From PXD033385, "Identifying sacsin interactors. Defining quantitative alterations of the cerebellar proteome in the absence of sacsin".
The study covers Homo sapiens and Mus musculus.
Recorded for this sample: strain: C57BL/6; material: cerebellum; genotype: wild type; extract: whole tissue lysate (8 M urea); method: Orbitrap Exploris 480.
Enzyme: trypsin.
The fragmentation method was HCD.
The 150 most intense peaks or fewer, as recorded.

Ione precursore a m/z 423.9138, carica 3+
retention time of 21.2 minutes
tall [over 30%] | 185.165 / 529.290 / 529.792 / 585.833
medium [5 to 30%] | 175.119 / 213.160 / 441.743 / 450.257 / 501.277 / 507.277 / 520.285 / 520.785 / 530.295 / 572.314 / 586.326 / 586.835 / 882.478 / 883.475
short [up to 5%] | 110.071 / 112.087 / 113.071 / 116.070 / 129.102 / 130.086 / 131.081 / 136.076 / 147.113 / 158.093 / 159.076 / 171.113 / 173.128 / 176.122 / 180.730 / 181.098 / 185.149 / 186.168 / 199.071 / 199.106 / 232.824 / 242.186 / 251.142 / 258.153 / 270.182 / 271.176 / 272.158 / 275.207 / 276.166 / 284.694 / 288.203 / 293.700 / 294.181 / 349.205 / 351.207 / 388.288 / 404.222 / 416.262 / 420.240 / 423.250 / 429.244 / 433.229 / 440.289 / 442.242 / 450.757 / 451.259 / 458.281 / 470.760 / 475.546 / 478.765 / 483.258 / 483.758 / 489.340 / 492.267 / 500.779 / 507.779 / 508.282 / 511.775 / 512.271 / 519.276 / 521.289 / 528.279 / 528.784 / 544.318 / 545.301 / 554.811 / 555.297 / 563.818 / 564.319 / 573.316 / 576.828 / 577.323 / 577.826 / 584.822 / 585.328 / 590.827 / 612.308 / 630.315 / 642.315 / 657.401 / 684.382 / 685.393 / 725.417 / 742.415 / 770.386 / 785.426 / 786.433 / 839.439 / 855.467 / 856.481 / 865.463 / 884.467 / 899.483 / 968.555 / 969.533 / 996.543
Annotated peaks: 175.119 [y1]; 288.203 [y2]; 416.262 [y3]; 545.301 [y4]; 351.207 [y5^2]; 450.257 [y7^2]; 500.779 [y8^2]; 529.290 [y9^2]; 585.833 [y10^2]; 213.160 [b2]; 270.182 [b3]; 158.093 [y1-NH3]; 271.176 [y2-NH3]; 528.279 [y4-NH3]; 684.382 [y5-NH3]; 785.426 [y6-NH3]; 882.478 [y7-NH3]; 441.743 [y7-NH3^2]; 492.267 [y8-NH3^2]; 520.285 [y9-H2O^2]; 576.828 [y10-H2O^2]; 483.258 [b9-NH3^2]; 185.165 [a2]; 242.186 [a3]; 131.081 [int GT-CO]; 159.076 [int GT]; 171.113 [int LG]; 181.098 [int TP-H2O]; 199.106 [int TP]; 272.158 [int LGT]; 612.308 [int PTREQ]; 112.087 [immonium R-NH3]; 176.122 [y1 M+1]; 186.168 [a2 M+1]; 442.242 [y7-NH3^2 M+1]; 450.757 [y7^2 M+1]; 451.259 [y7^2 M+2]; 483.758 [b9-NH3^2 M+1]; 520.785 [y9-H2O^2 M+1]; 521.289 [y9-H2O^2 M+2]; 529.792 [y9^2 M+1]; 530.295 [y9^2 M+2]; 786.433 [y6-NH3 M+1]; 883.475 [y7-NH3 M+1]
Best candidate: VLGTPTREQIR
Match confidence: secure
Mass error: -0.4 ppm; Intensity explained: 72%; Backbone bonds with an ion: 9 of 10; Neutral mass: 1268.720 Da
Another precursor seems to contribute: TRISNIPTIKK, charge 3, m/z 424.27; its peaks: 147.113 [y1]; 275.207 [y2]; 388.288 [y3]; 489.340 [y4]; 572.314 [b5]; 685.393 [b6]